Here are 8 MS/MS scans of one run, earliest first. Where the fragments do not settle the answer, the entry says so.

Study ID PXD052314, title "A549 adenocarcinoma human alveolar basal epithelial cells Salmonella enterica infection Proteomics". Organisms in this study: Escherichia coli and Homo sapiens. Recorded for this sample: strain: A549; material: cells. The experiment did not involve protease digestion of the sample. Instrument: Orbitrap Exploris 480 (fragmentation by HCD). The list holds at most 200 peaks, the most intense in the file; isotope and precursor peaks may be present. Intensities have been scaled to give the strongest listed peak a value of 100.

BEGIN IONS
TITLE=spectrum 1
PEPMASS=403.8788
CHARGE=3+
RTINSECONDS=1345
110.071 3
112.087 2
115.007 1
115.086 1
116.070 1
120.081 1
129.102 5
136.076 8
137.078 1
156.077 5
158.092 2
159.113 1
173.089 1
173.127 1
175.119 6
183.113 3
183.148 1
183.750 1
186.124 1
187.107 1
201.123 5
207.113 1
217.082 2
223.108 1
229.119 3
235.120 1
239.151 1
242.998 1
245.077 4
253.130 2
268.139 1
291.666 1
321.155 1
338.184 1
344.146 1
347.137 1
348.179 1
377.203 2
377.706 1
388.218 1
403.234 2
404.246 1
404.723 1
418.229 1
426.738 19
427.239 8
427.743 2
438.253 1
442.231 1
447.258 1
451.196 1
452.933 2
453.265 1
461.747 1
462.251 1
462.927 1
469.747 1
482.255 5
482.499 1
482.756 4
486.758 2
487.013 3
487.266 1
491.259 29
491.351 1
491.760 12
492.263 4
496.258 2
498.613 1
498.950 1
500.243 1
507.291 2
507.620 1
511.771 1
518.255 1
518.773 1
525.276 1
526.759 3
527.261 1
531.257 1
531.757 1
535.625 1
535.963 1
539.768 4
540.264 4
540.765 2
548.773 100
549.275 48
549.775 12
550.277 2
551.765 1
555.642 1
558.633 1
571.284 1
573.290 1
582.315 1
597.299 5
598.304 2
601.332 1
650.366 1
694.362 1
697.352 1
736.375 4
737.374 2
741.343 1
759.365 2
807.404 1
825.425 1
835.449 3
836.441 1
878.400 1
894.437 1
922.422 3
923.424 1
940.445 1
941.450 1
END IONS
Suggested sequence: IDEVRTGTYR
Estimated confidence: confident
Bond coverage: 7 of 9
Stretches of unproven order: T6-T8
Ion assignments:
y9^2 548.773
y9^2 isotope 549.275
y8^2 491.259
y7^2 426.738
y8^2 isotope 491.760
y9^2 2nd isotope 549.775
imm Y 136.076
y7^2 isotope 427.239
y1 175.119
y5 597.299
a2 201.123
y8-H2O^2 482.255
y6-NH3 736.375
y8-H2O^2 isotope 482.756
y9-H2O^2 539.768
DE internal 245.077
y9-H2O^2 isotope 540.264
y8^2 2nd isotope 492.263
y7-NH3 835.449
b2 229.119
DE-CO internal 217.082
y9-H2O^2 2nd isotope 540.765
y9^2 3rd isotope 550.277
y6-NH3 isotope 737.374
y1-NH3 158.092
y6^2 377.203
y5 isotope 598.304
imm R-NH3 112.087
y7^2 2nd isotope 427.743
b9^2 518.255
b6-NH3 697.352
DEVR internal 500.243
y2-NH3 321.155
y2 338.184
y7-NH3^2 418.229
imm Y isotope 137.078
y6^2 isotope 377.706
DEV internal 344.146

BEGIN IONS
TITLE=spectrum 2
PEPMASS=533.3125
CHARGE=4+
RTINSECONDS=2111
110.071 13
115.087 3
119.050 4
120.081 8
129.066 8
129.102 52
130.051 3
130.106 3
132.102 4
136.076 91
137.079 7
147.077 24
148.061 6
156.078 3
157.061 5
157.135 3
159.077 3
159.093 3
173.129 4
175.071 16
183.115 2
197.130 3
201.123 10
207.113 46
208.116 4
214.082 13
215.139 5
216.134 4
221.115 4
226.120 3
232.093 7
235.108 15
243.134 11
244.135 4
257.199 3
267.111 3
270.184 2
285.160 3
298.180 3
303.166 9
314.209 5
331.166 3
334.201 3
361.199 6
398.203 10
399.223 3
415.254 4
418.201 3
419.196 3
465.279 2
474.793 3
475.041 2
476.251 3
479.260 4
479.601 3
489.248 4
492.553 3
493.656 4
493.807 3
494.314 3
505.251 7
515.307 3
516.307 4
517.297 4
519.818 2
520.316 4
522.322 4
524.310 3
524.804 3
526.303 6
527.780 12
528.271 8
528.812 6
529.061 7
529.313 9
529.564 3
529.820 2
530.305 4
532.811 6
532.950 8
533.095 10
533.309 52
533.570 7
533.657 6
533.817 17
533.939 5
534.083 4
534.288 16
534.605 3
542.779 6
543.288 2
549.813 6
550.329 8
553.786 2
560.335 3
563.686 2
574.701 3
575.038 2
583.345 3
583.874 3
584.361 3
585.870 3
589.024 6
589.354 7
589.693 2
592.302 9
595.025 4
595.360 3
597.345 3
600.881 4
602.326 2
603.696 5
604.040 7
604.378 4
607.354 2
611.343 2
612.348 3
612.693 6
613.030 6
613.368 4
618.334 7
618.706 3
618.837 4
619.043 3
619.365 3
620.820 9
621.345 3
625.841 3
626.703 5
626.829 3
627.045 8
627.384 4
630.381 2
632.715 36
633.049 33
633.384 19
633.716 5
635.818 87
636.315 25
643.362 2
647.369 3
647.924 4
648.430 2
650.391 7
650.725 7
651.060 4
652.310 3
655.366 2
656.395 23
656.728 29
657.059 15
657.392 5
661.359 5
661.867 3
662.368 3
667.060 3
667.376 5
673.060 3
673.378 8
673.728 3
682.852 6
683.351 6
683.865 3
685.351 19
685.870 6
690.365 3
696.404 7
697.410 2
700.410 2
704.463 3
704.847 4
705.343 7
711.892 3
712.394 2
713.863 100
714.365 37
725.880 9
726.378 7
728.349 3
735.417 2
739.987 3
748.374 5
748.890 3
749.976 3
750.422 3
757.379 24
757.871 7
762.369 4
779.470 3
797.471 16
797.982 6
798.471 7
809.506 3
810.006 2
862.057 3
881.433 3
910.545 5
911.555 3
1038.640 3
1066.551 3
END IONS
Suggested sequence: YASSKDAIKKKLTGIKHEL
Estimated confidence: confident
Bond coverage: 15 of 18
From protein: Cofilin-1 (CFL1, P23528)
Species: Homo sapiens
Stretches of unproven order: K5-D6, G14-I15, H17-E18
Ion assignments:
imm Y 136.076
a2 207.113
y17^3 632.715
y17^3 isotope 633.049
y18^3 isotope 656.728
y18^3 656.395
y17^3 2nd isotope 633.384
y18^3 2nd isotope 657.059
b2 235.108
imm H 110.071
y2-H2O 243.134
y3 398.203
precursor-NH3^4 isotope 529.313
SSK internal 303.166
y6 696.404
precursor-NH3^4 529.061
imm Y isotope 137.079
precursor-H2O^4 528.812
y4 526.303
y8 910.545
y16^3 603.696
y18^3 3rd isotope 657.392
y17^3 3rd isotope 633.716
a2 isotope 208.116
y11^2 647.924
y1 132.102
y13^3 493.656
y2-H2O isotope 244.135
y15^3 574.701
y9 1038.640
y13^2 739.987
precursor-NH3^4 2nd isotope 529.564
y7^2 399.223
b18^3 667.060
y10^2 583.874
y8 isotope 911.555
y12^2 704.463
y6 isotope 697.410
y9^2 519.818
y15^3 isotope 575.038
y11^2 isotope 648.430
precursor-NH3^4 3rd isotope 529.820

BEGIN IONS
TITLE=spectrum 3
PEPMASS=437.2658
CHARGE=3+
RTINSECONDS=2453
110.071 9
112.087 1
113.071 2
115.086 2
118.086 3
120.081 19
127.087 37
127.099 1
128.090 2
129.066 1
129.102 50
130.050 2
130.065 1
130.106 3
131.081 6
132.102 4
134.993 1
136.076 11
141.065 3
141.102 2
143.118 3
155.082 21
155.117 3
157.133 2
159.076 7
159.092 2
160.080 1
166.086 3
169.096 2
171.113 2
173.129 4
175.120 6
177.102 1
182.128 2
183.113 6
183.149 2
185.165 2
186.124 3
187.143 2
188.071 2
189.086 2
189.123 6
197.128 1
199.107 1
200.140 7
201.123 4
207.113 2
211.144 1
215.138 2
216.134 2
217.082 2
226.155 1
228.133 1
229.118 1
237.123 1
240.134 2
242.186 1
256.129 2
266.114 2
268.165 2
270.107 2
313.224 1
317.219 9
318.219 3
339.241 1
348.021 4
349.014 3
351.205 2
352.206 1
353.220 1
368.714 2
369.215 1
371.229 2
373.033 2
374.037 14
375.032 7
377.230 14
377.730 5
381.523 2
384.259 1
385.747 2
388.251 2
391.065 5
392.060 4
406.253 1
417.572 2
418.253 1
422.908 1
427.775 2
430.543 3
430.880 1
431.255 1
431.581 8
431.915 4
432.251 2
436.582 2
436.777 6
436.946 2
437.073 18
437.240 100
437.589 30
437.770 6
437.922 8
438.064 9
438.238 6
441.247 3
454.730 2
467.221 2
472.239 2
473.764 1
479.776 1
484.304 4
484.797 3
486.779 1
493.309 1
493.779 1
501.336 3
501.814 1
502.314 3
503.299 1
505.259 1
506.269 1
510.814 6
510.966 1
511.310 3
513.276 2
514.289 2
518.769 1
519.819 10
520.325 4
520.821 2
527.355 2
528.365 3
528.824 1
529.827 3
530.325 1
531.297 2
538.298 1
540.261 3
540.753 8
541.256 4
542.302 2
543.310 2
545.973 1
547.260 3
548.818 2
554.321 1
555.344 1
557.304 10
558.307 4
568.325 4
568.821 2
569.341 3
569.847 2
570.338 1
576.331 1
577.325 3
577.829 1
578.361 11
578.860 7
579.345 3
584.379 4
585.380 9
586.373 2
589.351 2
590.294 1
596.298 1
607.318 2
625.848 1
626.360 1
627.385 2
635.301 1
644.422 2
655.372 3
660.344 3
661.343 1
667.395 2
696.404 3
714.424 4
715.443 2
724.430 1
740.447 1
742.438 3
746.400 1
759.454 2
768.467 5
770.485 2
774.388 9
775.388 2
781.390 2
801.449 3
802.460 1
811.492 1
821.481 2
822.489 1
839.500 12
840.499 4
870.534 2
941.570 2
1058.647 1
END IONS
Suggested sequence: GPPGTGKTLLAKAV
Estimated confidence: confident
Bond coverage: 8 of 13
Stretches of unproven order: G1-P2, G4-G6, K7-L9
Ion assignments:
a2 127.087
b2 155.082
y12^2 578.361
y3 317.219
y12^2 isotope 578.860
y2 189.123
y5-NH3 484.304
y5 501.336
y1 118.086
y3 isotope 318.219
y12-H2O^2 569.341
y11^2 529.827
y4 388.251
y2-H2O 171.113
b6 467.221
y12-H2O^2 isotope 569.847
a2 isotope 128.090
y4-NH3 371.229
y11 1058.647
precursor-H2O^3 431.255
y11^2 isotope 530.325

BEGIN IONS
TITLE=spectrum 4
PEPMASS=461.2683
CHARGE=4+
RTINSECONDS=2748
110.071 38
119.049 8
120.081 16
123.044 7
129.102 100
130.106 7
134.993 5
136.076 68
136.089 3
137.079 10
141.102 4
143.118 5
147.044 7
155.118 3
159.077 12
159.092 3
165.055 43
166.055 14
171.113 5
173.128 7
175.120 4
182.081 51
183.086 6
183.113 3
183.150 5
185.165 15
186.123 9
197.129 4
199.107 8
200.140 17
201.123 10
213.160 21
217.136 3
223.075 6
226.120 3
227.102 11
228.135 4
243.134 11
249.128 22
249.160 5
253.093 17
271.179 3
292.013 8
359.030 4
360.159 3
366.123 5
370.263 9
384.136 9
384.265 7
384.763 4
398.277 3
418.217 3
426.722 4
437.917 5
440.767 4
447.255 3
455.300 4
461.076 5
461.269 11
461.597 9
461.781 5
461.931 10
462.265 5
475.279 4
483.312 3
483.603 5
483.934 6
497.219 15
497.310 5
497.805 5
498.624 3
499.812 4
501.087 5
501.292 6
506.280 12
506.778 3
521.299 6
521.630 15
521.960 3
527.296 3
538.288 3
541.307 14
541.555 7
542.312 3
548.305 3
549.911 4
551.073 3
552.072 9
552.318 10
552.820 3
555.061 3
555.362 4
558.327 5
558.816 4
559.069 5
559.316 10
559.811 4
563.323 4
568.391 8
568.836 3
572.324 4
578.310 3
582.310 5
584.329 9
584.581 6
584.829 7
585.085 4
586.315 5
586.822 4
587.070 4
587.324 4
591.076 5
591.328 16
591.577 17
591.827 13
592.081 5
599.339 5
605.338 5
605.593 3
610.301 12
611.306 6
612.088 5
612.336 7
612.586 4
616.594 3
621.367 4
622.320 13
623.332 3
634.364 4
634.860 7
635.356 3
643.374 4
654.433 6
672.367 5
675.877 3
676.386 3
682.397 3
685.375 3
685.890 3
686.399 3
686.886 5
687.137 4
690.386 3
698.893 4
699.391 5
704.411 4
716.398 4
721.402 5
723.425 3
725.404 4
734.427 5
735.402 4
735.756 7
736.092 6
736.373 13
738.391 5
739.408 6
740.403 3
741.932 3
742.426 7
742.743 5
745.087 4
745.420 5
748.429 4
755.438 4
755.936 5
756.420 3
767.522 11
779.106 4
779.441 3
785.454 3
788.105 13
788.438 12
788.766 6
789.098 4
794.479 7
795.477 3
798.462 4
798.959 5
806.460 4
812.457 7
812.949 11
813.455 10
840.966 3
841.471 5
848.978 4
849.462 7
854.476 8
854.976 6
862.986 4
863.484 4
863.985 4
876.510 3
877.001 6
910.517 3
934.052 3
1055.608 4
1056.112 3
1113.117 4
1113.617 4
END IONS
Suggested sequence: AKAVGKVIPELNGKLTGM[Oxidation]
Estimated confidence: possible
Runners-up: AKAVGKVLPELNGKLTGM[Oxidation] - possible
Ion assignments (first sequence):
b2 200.140
y1 166.055
y7 736.373
y6 622.320
y10-CH4SO^2 506.280
y2-CH4SO 159.077
precursor^4 461.269
y16-H2O^2 812.949
b8 767.522
y16-H2O^2 isotope 813.455
b8^2 384.265
y8 849.462
b7 654.433
y2 223.075
y17-H2O^2 877.001
y13-H2O^2 699.391
b10^2 497.310
y6-CH4SO 558.327
y11-NH3^2 586.315
y7-CH4SO 672.367
b6 555.362
y11-NH3^2 isotope 586.822
y11-NH3^2 2nd isotope 587.324
b3 271.179
y10-CH4SO^2 isotope 506.778
b2-NH3 183.113
y16^3 548.305
y8-CH4SO 785.454
y10^2 538.288

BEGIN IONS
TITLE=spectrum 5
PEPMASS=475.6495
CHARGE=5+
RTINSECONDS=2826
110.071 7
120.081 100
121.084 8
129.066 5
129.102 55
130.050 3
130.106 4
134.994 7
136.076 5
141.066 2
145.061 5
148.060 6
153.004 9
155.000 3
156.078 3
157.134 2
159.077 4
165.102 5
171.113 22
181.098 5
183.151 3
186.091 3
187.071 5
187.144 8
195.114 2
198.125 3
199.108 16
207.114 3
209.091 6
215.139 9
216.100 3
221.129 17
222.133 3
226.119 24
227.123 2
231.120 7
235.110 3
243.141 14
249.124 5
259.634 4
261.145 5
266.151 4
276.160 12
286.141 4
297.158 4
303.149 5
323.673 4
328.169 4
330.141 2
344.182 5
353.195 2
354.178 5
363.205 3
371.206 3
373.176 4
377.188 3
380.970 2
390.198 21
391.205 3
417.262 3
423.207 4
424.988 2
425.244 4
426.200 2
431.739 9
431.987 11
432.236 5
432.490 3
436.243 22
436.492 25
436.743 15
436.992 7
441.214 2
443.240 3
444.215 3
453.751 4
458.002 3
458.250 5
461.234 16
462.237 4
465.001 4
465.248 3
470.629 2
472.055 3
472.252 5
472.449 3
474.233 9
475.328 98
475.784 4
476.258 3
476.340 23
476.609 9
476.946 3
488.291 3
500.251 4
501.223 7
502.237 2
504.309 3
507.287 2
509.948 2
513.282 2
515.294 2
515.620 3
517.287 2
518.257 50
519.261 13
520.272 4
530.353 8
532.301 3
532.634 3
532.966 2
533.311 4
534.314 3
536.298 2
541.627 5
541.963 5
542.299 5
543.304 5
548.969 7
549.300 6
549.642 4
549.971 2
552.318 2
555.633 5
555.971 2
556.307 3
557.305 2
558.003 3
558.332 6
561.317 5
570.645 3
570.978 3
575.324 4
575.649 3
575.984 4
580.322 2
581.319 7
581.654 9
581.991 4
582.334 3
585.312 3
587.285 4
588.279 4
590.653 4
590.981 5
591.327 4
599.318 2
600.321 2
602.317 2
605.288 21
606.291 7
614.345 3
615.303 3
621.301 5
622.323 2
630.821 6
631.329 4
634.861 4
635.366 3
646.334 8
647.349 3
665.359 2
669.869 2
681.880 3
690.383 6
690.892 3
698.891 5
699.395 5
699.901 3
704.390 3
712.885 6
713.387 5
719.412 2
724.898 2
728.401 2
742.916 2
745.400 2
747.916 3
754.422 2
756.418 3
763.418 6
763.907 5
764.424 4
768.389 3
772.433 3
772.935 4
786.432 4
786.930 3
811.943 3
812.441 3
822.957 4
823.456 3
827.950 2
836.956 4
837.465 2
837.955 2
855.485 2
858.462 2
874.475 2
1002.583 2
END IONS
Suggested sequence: PTFQFFKKGQKVGEFSGANKE
Estimated confidence: probable
Bond coverage: 10 of 20
From protein: Thioredoxin (TXN, P10599)
Species: Homo sapiens
Stretches of unproven order: P1-T2, F3-F5, K7-E14
Ion assignments:
imm F 120.081
y5 518.257
a2 171.113
y6 605.288
y3 390.198
y4 461.234
b2 199.108
y5 isotope 519.261
y2 276.160
imm F isotope 121.084
y4^2 231.120
y6 isotope 606.291
y5-NH3 501.223
y1 148.060
b5 621.301
b14^3 2nd isotope 542.299
b14^3 isotope 541.963
b14^3 541.627
b2-H2O 181.098
y6^2 303.149
precursor-NH3^5 472.252
y4 isotope 462.237
y6-H2O 587.285
b15^3 590.653
b3-H2O 328.169
VGE internal 286.141
y3-NH3 373.176
y5-H2O 500.251
y5^2 259.634
GANK internal 371.206
SGA internal 216.100
b14^2 isotope 812.441
precursor-NH3^5 isotope 472.449
y3 isotope 391.205
b14^2 811.943
y4-NH3 444.215
y16^3 585.312
y1-H2O 130.050
precursor-H2O^5 472.055
y15^3 536.298
SGAN internal 330.141

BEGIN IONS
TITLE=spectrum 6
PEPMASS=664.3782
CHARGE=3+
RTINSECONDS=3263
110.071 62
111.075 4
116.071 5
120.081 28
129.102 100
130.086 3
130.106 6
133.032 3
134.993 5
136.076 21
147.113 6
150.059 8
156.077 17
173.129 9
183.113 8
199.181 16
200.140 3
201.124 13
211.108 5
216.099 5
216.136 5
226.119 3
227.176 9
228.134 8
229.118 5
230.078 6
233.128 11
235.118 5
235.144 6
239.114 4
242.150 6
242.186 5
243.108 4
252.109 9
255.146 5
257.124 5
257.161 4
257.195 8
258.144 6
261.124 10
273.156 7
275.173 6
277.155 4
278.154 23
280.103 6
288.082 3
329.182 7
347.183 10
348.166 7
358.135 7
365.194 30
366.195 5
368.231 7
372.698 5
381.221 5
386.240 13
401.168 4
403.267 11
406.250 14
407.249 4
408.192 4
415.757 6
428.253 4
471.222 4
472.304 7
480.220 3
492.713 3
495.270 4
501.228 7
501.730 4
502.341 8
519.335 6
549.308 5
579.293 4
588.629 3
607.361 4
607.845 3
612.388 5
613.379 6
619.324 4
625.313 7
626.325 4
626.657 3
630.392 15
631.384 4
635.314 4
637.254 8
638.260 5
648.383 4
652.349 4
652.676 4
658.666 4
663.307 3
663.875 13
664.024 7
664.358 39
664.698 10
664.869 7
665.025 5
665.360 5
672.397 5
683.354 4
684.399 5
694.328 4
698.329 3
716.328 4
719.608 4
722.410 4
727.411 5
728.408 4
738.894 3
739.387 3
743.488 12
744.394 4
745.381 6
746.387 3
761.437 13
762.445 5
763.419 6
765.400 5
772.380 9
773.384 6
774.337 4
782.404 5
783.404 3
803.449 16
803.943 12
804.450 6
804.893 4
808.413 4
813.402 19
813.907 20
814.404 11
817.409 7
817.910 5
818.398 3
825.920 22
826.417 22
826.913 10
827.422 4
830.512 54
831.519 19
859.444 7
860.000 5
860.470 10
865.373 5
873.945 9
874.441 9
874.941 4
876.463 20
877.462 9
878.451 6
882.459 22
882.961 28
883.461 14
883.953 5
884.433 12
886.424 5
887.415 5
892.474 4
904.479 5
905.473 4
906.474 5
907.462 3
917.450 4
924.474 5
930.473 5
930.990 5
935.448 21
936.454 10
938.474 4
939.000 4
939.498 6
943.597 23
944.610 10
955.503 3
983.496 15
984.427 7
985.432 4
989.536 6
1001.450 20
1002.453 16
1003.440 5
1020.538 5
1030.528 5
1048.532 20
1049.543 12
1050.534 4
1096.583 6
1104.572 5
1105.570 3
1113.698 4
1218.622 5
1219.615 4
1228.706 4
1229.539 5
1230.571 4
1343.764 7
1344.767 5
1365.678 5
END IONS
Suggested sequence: GSKIYVDDGLISLQVKQK
Estimated confidence: confident
Bond coverage: 14 of 17
From protein: Pyruvate kinase PKM (PKM, P14618)
Species: Homo sapiens
Stretches of unproven order: G1-K3
Ion assignments:
y1-H2O 129.102
y7 830.512
y8 943.597
imm Y 136.076
b9 935.448
b10 1048.532
y7 isotope 831.519
y14^2 803.449
y5 630.392
b4 386.240
b10 isotope 1049.543
y6 743.488
y3 403.267
b9 isotope 936.454
y4 502.341
b4-H2O 368.231
y8^2 472.304
y12 1343.764
SLQ internal 329.182
b3 273.156
b7-H2O 745.381
y7^2 415.757
y1 147.113
y1-H2O isotope 130.106
y2-NH3 258.144
y2 275.173
y5-NH3 613.379
b5 549.308
b3-H2O 255.146
y12 isotope 1344.767
b10-H2O 1030.528
a10 1020.538
y15^2 860.000
b6 648.383
SLQV internal 428.253
DDGL internal 401.168
y2-H2O 257.161
b9-H2O 917.450
y10 1113.698
y1-NH3 130.086
b7-H2O isotope 746.387
DDG internal 288.082
Likely also present: LNHPYFNDLDNQIKKM/3 at m/z 664.00, with y1 150.059, b2 228.134, y2 278.154, b3 365.194, y3 406.250, y4 519.335, b5 625.313, y6 761.437, b6 772.380, y7 876.463, b7 886.424, b8 1001.450, y9 1104.572, y10 1218.622

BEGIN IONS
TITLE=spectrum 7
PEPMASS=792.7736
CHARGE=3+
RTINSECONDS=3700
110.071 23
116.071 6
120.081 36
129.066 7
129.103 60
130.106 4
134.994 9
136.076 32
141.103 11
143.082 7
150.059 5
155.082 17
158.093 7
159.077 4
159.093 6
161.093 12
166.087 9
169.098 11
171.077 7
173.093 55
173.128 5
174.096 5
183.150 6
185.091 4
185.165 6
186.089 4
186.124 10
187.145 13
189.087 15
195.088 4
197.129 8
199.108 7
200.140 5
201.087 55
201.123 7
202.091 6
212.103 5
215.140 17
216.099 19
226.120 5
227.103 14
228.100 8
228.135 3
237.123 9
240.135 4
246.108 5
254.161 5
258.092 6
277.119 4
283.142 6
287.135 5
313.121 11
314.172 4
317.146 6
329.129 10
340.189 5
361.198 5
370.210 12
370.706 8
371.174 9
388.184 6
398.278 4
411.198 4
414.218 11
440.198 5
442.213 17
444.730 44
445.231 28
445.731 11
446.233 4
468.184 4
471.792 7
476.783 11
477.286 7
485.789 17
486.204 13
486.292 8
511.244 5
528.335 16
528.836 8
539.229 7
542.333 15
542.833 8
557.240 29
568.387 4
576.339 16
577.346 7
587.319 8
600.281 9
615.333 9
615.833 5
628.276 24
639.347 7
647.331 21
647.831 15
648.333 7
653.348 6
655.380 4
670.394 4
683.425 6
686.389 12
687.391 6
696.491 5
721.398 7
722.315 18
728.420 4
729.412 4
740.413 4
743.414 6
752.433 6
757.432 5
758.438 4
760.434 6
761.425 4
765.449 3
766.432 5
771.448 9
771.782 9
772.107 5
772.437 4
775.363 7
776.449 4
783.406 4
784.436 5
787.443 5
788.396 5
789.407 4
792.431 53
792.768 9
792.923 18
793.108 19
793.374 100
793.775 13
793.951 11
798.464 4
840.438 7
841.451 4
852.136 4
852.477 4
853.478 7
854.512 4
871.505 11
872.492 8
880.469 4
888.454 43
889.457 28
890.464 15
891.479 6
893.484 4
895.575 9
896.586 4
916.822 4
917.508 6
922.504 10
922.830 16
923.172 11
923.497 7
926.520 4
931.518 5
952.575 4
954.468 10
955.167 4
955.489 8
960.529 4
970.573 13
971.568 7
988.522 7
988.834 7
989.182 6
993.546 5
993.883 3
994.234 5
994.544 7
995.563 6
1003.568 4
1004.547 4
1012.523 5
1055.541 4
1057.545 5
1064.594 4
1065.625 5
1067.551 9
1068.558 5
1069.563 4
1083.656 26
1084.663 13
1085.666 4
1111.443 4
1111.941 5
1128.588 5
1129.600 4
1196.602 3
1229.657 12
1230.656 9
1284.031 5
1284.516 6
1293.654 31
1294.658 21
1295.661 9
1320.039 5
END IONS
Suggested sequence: STGAAKAVGKVIPELNGKLTGM[Oxidation]AF
Estimated confidence: possible
Runners-up: STGAAKAVGKVLPELNGKLTGM[Oxidation]AF - possible
Ion assignments (first sequence):
imm F 120.081
y12 1293.654
b12 1083.656
y12^2 647.331
y12 isotope 1294.658
precursor^3 isotope 793.108
b11^2 485.789
b2 189.087
y12^2 isotope 647.831
b12^2 542.333
b12 isotope 1084.663
b11 970.573
y12-CH4SO 1229.657
b8 686.389
a2 161.093
b10 871.505
b11-H2O^2 476.783
y18-NH3^2 922.504
y9 954.468
precursor^3 792.768
y1 166.087
y2 237.123
y12-CH4SO^2 615.333
y12-CH4SO isotope 1230.656
y10 1067.551
y12 2nd isotope 1295.661
b7 587.319
b11^2 isotope 486.292
b12^2 isotope 542.833
b3-H2O 228.100
y8 840.438
b11 isotope 971.568
b2-H2O 171.077
PELNGK internal 639.347
y12^2 2nd isotope 648.333
b10-H2O 853.478
b11-H2O^2 isotope 477.286
b5 388.184
b4 317.146
b8 isotope 687.391
b16-NH3^2 760.434
b9 743.414
IPE internal 340.189
b3 246.108
y12-CH4SO^2 isotope 615.833
y10 isotope 1068.558
b11-H2O 952.575
b12 2nd isotope 1085.666
y7 783.406
y10 2nd isotope 1069.563
b14^2 655.380
GKVI internal 398.278
AVG internal 228.135
y11 1196.602

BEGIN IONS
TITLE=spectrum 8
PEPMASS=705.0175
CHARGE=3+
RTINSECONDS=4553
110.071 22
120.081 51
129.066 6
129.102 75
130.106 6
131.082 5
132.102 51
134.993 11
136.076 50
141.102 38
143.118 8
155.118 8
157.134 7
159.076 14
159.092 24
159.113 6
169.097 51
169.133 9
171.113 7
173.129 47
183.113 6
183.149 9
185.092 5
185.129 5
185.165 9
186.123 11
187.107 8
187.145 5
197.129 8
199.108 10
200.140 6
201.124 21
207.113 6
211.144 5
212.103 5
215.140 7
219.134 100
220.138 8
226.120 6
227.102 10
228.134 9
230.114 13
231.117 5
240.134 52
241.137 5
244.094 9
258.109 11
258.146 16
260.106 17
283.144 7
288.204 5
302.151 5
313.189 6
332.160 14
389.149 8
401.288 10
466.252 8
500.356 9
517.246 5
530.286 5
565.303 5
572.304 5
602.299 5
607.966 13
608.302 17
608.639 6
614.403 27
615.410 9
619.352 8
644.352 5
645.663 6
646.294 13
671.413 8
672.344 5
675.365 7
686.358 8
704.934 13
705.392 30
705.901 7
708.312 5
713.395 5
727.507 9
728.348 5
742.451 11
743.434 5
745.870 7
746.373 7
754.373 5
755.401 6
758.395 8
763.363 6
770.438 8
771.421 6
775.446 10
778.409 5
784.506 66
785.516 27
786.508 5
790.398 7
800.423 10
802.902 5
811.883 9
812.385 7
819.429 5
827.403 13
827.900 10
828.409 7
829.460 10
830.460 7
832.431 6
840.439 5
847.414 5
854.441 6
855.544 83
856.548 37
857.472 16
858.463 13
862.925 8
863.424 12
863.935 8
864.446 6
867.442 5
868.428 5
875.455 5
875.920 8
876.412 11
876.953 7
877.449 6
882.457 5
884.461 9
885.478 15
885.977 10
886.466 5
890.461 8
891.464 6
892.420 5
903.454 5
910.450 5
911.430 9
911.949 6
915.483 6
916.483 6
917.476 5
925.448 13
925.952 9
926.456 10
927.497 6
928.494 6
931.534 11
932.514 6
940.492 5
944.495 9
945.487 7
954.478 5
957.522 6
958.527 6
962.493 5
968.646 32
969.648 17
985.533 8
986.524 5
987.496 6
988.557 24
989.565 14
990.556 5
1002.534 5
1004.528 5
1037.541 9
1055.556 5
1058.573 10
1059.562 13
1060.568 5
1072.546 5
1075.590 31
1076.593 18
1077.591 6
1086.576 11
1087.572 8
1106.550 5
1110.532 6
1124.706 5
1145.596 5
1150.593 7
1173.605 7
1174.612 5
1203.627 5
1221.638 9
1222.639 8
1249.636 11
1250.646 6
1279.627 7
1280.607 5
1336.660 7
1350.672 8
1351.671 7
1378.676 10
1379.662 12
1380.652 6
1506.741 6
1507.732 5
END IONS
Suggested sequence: ASVMQEYTQSGGVRPFGVSL
Estimated confidence: confident
Bond coverage: 10 of 19
From protein: Proteasome subunit alpha type-2 (PSMA2, P25787)
Species: Homo sapiens
Stretches of unproven order: A1-S2, M4-Q5, E6-Q9, G12-V13, P15-V18
Ion assignments:
y2 219.134
b3-H2O 240.134
y1 132.102
imm F 120.081
imm Y 136.076
y11 1075.590
y10 988.557
y2-H2O 201.124
y11 isotope 1076.593
b3 258.146
b2 159.076
y10 isotope 989.565
y9 931.534
y11-NH3 1058.573
y7 775.446
y2 isotope 220.138
y6 619.352
MQE internal 389.149
y15-NH3^2 790.398
y11 2nd isotope 1077.591
b5 517.246
PFG internal 302.151
a2 131.082
b3-H2O isotope 241.137